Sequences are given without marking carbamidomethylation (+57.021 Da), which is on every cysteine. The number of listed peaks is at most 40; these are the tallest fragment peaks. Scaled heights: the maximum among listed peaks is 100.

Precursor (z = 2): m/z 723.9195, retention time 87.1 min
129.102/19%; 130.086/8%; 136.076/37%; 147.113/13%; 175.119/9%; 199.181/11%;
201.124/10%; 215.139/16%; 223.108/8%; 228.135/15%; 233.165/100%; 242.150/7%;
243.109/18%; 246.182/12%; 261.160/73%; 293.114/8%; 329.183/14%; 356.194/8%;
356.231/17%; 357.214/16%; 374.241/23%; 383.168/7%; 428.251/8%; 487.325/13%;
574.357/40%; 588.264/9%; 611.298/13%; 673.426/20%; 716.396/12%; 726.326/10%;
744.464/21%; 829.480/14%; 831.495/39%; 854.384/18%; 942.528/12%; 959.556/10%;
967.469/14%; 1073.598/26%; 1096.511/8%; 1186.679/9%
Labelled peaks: y1 147.113 | y2 246.182 | y4 487.325 | y5 574.357 | y6 673.426 | y7 744.464 | y8 831.495 | y9 959.556 | y11 1186.679 | b2 261.160 | b3 374.241 | b10 1073.598 | y1-H2O 129.102 | y1-NH3 130.086 | y3-NH3 357.214 | y9-NH3 942.528 | b3-H2O 356.231 | a2 233.165 | int. SI 201.124 | int. IN 228.135 | int. IQ 242.150 | int. NQ 243.109 | int. SIQ 329.183 | int. INQ 356.194 | int. VSIQ 428.251
Proposed sequence: LFINQSAVSIQVK [0.99]
Mods: none | Molecular formula: C66H111N17O19 | Calculated mass: 1445.8242 Da | From protein: Transcriptional regulator, LysR family (HMPREF0397_1536, D5REA1) | Protein positions: 32-44 | Order taken from the database: L1-F2

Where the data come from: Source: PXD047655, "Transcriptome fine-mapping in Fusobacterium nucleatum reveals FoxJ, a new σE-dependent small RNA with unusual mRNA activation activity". The sample analysed here came from Fusobacterium nucleatum subsp. nucleatum ATCC 23726. The sample: strain: ATCC 23726; material: cells; genome: NZ_CP028109.1. Proteins were subjected to digestion with trypsin. Fragmentation: HCD; instrument: Orbitrap Fusion.